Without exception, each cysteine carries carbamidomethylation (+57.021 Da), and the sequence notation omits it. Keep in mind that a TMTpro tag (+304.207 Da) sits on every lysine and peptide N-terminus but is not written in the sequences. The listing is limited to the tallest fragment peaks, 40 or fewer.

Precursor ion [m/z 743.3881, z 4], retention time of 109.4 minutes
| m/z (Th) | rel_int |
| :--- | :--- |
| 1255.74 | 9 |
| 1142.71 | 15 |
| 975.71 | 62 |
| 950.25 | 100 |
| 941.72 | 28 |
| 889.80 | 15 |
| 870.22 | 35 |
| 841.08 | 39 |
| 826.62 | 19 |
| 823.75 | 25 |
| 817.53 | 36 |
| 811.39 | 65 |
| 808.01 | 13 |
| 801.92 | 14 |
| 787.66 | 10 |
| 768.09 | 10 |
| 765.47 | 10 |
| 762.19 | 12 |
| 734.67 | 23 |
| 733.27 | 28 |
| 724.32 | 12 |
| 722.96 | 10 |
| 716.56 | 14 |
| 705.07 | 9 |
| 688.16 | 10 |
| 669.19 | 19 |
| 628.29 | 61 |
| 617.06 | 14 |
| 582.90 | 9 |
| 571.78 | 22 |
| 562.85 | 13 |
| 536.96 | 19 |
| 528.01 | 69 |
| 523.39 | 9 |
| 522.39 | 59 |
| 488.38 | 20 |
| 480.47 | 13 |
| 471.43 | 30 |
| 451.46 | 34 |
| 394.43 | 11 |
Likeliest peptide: LANLAATICSWEDDVNHSFAK
Probability: 0.99
Modified residues: only the fixed ones; Chemical formula: C119[13C]14H206N30[15N]4O40S; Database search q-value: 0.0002; Species: Homo sapiens
Labelled peaks: y(1) 451.46 | y(2) 522.39 | y(10)++ 733.27 | y(11)++ 826.62 | y(12)++ 870.22 | y(13)++ 950.25 | y(15)+++ 705.07 | b(4) 716.56 | b(5) 787.66 | b(5)++ 394.43 | b(7)++ 480.47 | b(9)++ 617.06 | b(2)-H2O 471.43 | b(18)-H2O++ 1142.71 | y(9)++ or y(3) 669.19 | b(7)-H2O or y(13)-NH3++ 941.72 | y(2) iso1 523.39

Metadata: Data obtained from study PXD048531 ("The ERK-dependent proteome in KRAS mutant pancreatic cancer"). The biological material was derived from Homo sapiens. Digestion was done with trypsin. Fragmentation was carried out by CID, with Orbitrap Fusion Lumos as the instrument. The fragment scans are low resolution (about ±0.5 m/z).